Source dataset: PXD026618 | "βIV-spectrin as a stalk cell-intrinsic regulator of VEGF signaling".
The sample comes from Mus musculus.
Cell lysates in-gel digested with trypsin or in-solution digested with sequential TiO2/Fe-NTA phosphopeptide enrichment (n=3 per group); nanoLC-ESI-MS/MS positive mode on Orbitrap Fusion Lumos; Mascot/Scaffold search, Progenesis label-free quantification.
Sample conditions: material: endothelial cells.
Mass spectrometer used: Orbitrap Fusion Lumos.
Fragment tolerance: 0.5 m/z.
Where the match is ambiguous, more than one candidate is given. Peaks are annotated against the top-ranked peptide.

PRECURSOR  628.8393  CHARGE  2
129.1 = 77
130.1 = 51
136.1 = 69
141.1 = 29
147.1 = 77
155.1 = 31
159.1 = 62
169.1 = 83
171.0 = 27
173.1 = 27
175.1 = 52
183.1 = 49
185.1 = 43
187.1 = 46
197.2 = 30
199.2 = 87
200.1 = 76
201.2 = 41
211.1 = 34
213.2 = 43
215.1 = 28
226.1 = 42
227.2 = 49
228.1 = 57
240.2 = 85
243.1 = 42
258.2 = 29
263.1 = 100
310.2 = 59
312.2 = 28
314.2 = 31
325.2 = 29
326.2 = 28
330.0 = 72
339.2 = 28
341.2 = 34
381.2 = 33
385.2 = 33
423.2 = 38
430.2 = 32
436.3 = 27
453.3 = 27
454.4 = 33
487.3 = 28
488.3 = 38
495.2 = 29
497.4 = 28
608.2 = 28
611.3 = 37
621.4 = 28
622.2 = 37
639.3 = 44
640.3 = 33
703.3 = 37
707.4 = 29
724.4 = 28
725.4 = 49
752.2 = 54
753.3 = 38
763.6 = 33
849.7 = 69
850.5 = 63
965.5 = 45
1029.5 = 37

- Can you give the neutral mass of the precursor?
  It comes to 1255.664 Da, via (m/z − 1.00728) × 2.

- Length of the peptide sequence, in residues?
  Residue count: 10.

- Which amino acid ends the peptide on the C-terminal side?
  Lysine, K.

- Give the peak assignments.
  147.1 → y1 +K
310.2 → y2 +Y
423.2 → y3 +I
763.6 → y6 +LNL
129.1 → y1-18
183.1 → b2-17
136.1 → imm Y

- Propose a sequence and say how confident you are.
  QAM(+15.99)FLNLIYK, probability 0.98

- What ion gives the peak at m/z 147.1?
  m/z 147.1 is labelled y1, which refers to the last residue (K), charge 1+.

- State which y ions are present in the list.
  y1, y2, y3 and y6.